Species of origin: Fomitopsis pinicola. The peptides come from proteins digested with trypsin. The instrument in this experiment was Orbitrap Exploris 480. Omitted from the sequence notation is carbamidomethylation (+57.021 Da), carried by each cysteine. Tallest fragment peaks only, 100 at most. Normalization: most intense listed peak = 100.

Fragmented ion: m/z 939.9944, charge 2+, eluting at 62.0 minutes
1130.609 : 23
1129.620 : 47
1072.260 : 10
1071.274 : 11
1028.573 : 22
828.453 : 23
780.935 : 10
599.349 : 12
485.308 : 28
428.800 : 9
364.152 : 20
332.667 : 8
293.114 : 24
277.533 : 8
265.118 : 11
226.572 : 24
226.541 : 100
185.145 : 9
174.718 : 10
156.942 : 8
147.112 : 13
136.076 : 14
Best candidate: YEAATTLTSLTQNPAAVK (confidence 90%)
Mods: none
Monoisotopic mass: 1877.9735 Da
Error: +0.4 ppm
Explained intensity: 48%
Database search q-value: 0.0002
Precursor neutral mass: 1877.974 Da
Explained peaks: 147.112 = y1 +K; 485.308 = y5; 599.349 = y6 +N; 828.453 = y8 +TQ; 1028.573 = y10 +SL; 1129.620 = y11 +T; 293.114 = b2 +YE; 364.152 = b3 +A; 265.118 = a2; 136.076 = imm. Y